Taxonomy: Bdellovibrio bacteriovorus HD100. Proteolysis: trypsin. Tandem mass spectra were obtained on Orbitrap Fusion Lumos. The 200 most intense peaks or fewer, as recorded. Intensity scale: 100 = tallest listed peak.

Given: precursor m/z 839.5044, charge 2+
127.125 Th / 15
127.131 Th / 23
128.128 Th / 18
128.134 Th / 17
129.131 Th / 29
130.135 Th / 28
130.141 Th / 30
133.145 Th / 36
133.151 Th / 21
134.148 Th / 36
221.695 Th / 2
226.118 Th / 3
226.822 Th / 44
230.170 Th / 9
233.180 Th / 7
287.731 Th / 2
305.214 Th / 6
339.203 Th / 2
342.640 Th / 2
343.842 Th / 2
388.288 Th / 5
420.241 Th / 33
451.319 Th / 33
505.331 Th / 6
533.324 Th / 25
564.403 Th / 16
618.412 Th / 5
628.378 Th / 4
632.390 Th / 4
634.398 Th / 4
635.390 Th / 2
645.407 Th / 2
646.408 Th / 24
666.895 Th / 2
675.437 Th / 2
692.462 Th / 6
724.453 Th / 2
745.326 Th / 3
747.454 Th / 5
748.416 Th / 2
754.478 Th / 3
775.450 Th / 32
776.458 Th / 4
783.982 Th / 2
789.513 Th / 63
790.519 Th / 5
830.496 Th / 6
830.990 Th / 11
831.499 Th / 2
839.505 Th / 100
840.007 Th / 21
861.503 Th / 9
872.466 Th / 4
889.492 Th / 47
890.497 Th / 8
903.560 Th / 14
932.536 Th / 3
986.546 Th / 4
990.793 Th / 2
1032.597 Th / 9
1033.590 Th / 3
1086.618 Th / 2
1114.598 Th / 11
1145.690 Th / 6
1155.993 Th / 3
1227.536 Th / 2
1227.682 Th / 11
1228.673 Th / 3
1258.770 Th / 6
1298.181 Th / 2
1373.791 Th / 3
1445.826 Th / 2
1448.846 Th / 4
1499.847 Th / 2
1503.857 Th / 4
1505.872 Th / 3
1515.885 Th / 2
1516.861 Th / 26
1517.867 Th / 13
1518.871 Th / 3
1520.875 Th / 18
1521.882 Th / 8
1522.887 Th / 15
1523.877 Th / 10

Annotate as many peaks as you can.
451.319 [y1]; 564.403 [y2]; 692.462 [y3]; 789.513 [y4]; 903.560 [y5]; 1032.597 [y6]; 1145.690 [y7]; 1258.770 [y8]; 420.241 [b1]; 533.324 [b2]; 646.408 [b3]; 775.450 [b4]; 889.492 [b5]; 986.546 [b6]; 1114.598 [b7]; 1227.682 [b8]; 675.437 [y3-NH3]; 872.466 [b5-NH3]; 505.331 [a2]; 618.412 [a3]; 747.454 [a4]; 830.496 [parent-H2O^2]; 830.990 [parent-NH3^2]; 839.505 [parent^2]; 226.118 [int PQ]; 339.203 [int PQL]; 305.214 [tag ion]; 127.125 [tag reporter]; 127.131 [tag reporter]; 128.128 [tag reporter]; 128.134 [tag reporter]; 129.131 [tag reporter]; 130.135 [tag reporter]; 130.141 [tag reporter]; 133.145 [tag reporter]; 133.151 [tag reporter]; 134.148 [tag reporter]; 776.458 [b4 13C]; 790.519 [y4 13C]; 831.499 [parent-NH3^2 13C]; 840.007 [parent^2 13C]; 890.497 [b5 13C]

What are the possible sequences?
[TMTpro]-DLLENPQLK[TMTpro] - secure
Further peaks fit a co-eluting peptide: [TMTpro]-IADGSIATADMANSAVTTAK[TMTpro] (3+), giving 724.453 [y4]; 748.416 [b5]; 861.503 [b6]; 932.536 [b7]